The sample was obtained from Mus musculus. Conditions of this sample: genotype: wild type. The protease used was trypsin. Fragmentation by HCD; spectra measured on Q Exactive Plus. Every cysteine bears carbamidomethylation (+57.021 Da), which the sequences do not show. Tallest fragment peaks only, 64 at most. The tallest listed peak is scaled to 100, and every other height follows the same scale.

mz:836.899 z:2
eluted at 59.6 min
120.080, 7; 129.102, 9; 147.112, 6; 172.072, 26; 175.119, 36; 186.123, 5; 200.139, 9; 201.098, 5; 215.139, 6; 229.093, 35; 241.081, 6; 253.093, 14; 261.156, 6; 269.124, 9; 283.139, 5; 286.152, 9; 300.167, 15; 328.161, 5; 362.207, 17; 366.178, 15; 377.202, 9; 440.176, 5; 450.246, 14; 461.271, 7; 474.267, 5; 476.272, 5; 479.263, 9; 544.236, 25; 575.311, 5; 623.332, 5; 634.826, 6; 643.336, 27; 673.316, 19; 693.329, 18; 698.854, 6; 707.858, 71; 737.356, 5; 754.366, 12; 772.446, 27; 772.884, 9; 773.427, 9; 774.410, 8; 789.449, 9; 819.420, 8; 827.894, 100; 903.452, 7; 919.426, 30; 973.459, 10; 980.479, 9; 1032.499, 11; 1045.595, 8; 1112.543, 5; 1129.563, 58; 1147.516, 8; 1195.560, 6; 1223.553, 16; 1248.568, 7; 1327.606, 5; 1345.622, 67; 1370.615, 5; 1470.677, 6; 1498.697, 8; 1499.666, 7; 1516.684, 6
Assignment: EEERPLPENEFQR
Match confidence: firm
Modified residues: none; Theoretical neutral mass: 1671.7853 Da; Bonds covered: 8 of 12; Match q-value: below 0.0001; Source protein: Potassium voltage-gated channel subfamily A member 2 (Kcna2, P63141); Observed mass: 1671.783 Da
Identified fragments:
m/z 120.080: F immonium
m/z 175.119: y1
m/z 241.081: b2-H2O
m/z 286.152: y2-NH3
m/z 450.246: y3
m/z 544.236: b4
m/z 634.826: y10-NH3 2+
m/z 643.336: y10 2+
m/z 693.329: y5
m/z 698.854: y11-H2O 2+
m/z 707.858: y11 2+
m/z 754.366: b6
m/z 827.894: precursor-H2O 2+
m/z 919.426: y7
m/z 1112.543: y9-NH3
m/z 1129.563: y9
m/z 1195.560: a10
m/z 1223.553: b10
m/z 1370.615: b11